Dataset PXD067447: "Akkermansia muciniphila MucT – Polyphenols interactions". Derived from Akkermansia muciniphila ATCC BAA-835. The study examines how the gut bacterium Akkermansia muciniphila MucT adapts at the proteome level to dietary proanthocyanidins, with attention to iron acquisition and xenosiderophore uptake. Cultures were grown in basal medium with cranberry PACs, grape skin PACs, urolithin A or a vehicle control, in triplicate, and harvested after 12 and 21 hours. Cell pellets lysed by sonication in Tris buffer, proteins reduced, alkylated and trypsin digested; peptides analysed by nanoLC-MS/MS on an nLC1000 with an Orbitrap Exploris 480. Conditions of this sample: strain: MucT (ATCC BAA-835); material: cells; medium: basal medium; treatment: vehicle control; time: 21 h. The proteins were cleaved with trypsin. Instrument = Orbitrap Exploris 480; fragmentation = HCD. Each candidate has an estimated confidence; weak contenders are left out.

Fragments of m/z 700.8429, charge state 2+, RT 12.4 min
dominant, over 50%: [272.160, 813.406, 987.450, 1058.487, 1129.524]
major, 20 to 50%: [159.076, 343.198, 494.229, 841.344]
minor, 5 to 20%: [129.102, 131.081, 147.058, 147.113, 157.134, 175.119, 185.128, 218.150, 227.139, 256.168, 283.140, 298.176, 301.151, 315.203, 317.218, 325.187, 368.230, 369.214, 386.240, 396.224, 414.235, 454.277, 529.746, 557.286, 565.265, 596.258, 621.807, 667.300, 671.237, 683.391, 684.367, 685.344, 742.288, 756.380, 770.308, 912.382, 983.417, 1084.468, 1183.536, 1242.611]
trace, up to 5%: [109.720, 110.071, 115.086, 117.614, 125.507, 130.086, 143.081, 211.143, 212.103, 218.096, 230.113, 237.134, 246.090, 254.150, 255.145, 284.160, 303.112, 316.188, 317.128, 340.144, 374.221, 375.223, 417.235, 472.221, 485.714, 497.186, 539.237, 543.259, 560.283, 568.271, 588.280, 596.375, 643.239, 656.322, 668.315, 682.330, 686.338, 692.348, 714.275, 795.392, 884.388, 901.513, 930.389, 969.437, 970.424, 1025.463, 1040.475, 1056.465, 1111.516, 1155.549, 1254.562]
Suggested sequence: SALAAC[Propionamide]GAQCHVAK
How sure: 90%
Other contenders: none
Elemental formula: C57H97N19O18S2
Calculated monoisotopic mass: 1399.6700 Da
Precursor error: +0.9 ppm
Cleavages seen: 12 of 13
From protein: Large ribosomal subunit protein uL10 (rplJ, B2UQY4)
Stretches of unproven order: S1-A2
Fragment assignments: 110.071 [imm. H]; 115.086 [int(AA-CO)]; 129.102 [y1-H2O]; 130.086 [y1-NH3]; 131.081 [a2]; 143.081 [int(AA)]; 147.113 [y1]; 157.134 [int(AL-CO)]; 159.076 [b2]; 185.128 [int(AL)]; 218.096 [int(AC[Propionamide]-CO)]; 218.150 [y2]; 237.134 [int(HV)]; 246.090 [int(AC[Propionamide])]; 254.150 [b3-H2O]; 256.168 [int(ALA)]; 272.160 [b3]; 303.112 [int(AC[Propionamide]G)]; 315.203 [a4]; 317.128 [int(AAC[Propionamide])]; 317.218 [y3]; 325.187 [b4-H2O]; 340.144 [int(CHV)]; 343.198 [b4]; 386.240 [a5]; 396.224 [b5-H2O]; 414.235 [b5]; 454.277 [y4]; 485.714 [y9-NH3++]; 494.229 [y9++]; 529.746 [y10++]; 557.286 [y5]; 560.283 [a6]; 565.265 [y11++]; 588.280 [b6]; 621.807 [y12++]; 668.315 [y6-NH3]; 685.344 [y6]; 756.380 [y7]; 813.406 [y8]; 930.389 [b10-NH3]; 970.424 [y9-NH3]; 987.450 [y9]; 1056.465 [a11]; 1058.487 [y10]; 1084.468 [b11]; 1129.524 [y11]; 1183.536 [b12]; 1242.611 [y12]; 1254.562 [b13]